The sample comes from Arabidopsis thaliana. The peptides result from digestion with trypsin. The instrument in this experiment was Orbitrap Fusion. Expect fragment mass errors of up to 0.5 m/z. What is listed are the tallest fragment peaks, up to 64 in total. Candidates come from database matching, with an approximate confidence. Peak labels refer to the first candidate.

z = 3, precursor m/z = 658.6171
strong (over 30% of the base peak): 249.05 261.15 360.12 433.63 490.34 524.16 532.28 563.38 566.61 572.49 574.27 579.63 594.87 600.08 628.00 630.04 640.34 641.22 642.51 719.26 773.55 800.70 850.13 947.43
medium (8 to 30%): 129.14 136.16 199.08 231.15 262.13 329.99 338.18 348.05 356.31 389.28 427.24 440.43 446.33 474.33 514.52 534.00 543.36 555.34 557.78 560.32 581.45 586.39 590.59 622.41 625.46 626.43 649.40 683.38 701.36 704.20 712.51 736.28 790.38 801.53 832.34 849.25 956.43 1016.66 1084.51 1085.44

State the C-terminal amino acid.
Arginine (R).

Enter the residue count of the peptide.
16 residues long.

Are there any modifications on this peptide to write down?
Nope.

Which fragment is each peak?
- y(6), 719.26
- y(6)++, 360.12
- y(7), 832.34
- y(8), 947.43
- y(8)++, 474.33
- y(9), 1084.51
- y(12)++, 736.28
- y(13)++, 800.70
- y(14)++, 849.25
- y(14)+++, 566.61
- b(8)++, 514.52
- y(6)-H2O, 701.36
- a(2), 249.05

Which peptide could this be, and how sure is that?
EFPEEEEHDIEQAESR
Estimated confidence: confident, 99%

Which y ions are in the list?
y6, y7, y8, y9, y12, y13 and y14.

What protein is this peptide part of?
Uncharacterized protein (AXX17_At5g05610, A0A178UFW7), residues 244 to 259; number of other genes with the same peptide: 2.

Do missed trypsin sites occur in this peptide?
None.